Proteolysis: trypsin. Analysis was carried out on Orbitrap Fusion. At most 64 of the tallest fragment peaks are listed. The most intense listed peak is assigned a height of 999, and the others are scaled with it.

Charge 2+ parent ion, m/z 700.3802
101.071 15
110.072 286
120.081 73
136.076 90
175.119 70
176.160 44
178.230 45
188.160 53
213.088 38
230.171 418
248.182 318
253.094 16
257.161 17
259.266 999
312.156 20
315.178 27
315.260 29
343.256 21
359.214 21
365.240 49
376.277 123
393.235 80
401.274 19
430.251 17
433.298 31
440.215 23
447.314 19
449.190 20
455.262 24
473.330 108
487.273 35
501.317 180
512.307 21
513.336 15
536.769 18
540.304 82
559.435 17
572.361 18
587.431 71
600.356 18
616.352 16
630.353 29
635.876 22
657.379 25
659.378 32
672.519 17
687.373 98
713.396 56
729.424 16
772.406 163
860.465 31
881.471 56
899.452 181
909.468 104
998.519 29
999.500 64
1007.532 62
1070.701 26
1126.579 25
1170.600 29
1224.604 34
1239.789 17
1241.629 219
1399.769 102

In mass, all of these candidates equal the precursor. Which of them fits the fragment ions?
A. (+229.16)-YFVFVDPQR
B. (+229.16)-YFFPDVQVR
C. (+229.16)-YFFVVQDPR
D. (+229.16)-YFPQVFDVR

B
The b and y ions that match come to 5 for A, 11 for B, 7 for C and 6 for D.

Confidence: very high
Annotated peaks: 175.119 (y1) | 501.317 (y4) | 713.396 (y6) | 860.465 (y7) | 1007.532 (y8) | 393.235 (b1) | 540.304 (b2) | 687.373 (b3) | 899.452 (b5) | 998.519 (b6) | 1126.579 (b7) | 257.161 (y2-NH3) | 365.240 (a1) | 512.307 (a2) | 659.378 (a3) | 1399.769 (precursor) | 312.156 (internal-PDV) | 440.215 (internal-PDVQ) | 101.071 (Q immonium) | 120.081 (F immonium) | 136.076 (Y immonium) | 230.171 (cleaved tag)